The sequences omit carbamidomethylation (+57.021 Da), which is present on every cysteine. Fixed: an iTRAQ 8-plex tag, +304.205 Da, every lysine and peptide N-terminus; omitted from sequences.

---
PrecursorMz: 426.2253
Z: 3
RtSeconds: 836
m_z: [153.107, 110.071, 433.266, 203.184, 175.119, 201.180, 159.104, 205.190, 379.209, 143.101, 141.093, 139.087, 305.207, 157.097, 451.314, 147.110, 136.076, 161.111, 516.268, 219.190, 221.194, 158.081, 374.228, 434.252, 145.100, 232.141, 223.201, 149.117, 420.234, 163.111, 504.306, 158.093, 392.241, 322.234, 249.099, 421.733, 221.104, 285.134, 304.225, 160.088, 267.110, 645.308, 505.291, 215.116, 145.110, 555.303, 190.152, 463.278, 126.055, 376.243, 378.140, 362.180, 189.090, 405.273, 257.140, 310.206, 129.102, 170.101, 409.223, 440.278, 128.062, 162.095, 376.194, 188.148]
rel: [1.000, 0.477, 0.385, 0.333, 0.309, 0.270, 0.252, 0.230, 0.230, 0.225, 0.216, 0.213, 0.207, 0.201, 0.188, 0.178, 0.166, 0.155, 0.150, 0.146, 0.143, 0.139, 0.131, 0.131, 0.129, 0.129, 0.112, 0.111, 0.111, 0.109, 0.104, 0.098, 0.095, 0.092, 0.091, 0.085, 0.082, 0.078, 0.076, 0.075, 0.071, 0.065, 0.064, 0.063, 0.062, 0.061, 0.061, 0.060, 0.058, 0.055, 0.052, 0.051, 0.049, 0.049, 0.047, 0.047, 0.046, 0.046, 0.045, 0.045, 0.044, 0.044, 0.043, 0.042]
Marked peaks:
110.071: Imm-H
158.093: y1-NH3
175.119: y1
215.116: y2-NH3
232.141: y2
362.180: y3-NH3
379.209: y3
405.273: a1
433.266: b1
504.306: b2
516.268: y4
645.308: y5
Proposed sequence: QAQEHFGR, confident
Monoisotopic mass: 1275.6627 Da
Precursor error: -6.7 ppm
Backbone bonds with an ion: 7 of 7
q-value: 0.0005
Cleavage: one end was not made by the enzyme
Residues whose order the peaks leave open: none

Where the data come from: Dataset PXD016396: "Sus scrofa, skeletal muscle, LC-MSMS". The sample originates from Sus scrofa domesticus. Digestion enzyme: trypsin. The instrument in this experiment was Orbitrap Fusion; ions were fragmented by HCD.